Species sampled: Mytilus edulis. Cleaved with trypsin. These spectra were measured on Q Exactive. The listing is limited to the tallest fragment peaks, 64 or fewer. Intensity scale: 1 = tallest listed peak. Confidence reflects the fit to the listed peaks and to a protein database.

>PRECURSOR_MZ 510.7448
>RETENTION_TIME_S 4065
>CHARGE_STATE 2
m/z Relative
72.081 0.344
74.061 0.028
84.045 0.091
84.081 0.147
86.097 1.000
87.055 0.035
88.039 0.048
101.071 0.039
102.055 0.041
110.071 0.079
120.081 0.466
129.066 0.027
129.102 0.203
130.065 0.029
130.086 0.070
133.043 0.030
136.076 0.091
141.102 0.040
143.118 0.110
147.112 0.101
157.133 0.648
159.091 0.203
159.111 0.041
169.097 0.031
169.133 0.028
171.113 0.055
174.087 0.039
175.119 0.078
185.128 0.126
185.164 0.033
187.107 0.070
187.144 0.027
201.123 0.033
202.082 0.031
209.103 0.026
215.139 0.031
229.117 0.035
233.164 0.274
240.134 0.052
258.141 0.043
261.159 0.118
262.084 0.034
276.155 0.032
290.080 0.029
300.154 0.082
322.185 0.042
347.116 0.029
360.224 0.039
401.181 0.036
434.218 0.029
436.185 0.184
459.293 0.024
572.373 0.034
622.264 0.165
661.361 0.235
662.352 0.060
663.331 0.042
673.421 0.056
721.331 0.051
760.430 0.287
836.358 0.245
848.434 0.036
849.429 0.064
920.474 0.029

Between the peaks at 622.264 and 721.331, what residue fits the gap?
Subtraction gives 99.067, which matches the residue mass of valine (V) (99.068).

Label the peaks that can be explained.
147.112	y1 +K
276.155	y2 +E
436.185	y3 +C[+57.0215]
622.264	y4 +W
721.331	y5 +V
836.358	y6 +D
185.128	b2 +AI
300.154	b3 +D
129.102	y1-H2O
130.086	y1-NH3
258.141	y2-H2O
157.133	a2
201.123	internal-ID-CO
229.117	internal-ID
262.084	internal-C[+57.0215]E-CO
290.080	internal-C[+57.0215]E
347.116	internal-WC[+57.0215]
401.181	internal-DVW
72.081	imm V
84.045	imm E-H2O
84.081	imm K-NH3
86.097	imm L/I
88.039	imm D
102.055	imm E
133.043	imm C(cam)
159.091	imm W

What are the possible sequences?
AIDVWC[+57.0215]EK [very high]

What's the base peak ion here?
m/z 86.097 is imm L/I: the immonium ion of leucine or isoleucine.